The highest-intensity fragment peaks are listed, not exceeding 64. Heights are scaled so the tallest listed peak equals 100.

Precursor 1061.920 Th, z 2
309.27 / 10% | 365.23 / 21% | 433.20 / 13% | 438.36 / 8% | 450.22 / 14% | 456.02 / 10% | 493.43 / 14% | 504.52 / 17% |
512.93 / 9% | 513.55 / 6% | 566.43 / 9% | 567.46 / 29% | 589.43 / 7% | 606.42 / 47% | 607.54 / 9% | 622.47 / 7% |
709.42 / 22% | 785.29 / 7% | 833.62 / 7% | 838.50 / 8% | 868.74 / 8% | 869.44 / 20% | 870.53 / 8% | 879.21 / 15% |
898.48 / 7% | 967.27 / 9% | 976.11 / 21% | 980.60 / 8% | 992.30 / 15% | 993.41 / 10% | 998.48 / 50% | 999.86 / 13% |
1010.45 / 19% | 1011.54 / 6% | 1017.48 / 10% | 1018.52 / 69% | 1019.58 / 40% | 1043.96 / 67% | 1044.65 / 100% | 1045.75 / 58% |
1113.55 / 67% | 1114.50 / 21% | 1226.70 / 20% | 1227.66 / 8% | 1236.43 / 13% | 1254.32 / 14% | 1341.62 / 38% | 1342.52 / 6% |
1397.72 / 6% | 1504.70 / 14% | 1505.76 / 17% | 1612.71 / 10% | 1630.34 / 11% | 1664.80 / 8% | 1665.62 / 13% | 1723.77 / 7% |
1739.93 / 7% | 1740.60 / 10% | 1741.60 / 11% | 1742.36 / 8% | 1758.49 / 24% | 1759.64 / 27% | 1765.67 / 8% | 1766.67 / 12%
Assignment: GDGQTC(cam)YDIDEC(cam)SEQPSR(+6) (prob. 0.99)
Elemental formula: C76[13C]6H125N25O37S2
Calculated monoisotopic mass: 2121.8311 Da
Explained intensity: 37%
Bond coverage: 13 of 17
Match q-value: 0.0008
From protein: Nidogen-1 (Nid1, P10493)
Protein positions: 701-718
Measured neutral mass: 2121.825 Da
Order taken from the database: G1-D2, G3-Q4, P16-R18
Ion assignments:
1113.55	y9
998.48	y8
1341.62	y11
709.42	y6
365.23	y3
1114.50	y9 isotope
976.11	y16^2+
869.44	y7
1226.70	y10
1010.45	b9
879.21	b8-H2O
493.43	y4
1504.70	y12
1236.43	b11-H2O
1741.60	b15-H2O isotope
1740.60	b15-H2O
1227.66	y10 isotope
1664.80	y13
1765.67	y14
980.60	y8-H2O
870.53	y7 isotope
622.47	y5
1011.54	b9 isotope
1342.52	y11 isotope
1397.72	b12-NH3

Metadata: Sampled organism(s): Mus musculus. Sample conditions: strain: TtT/GF; material: cultured cells; silac mix: vehicle (light) and TGFβ (heavy); fraction: fraction 1. Peptides were generated by digestion with trypsin. Note that the instrument was LTQ Orbitrap. Fragment masses are of low resolution, good to about 0.5 m/z.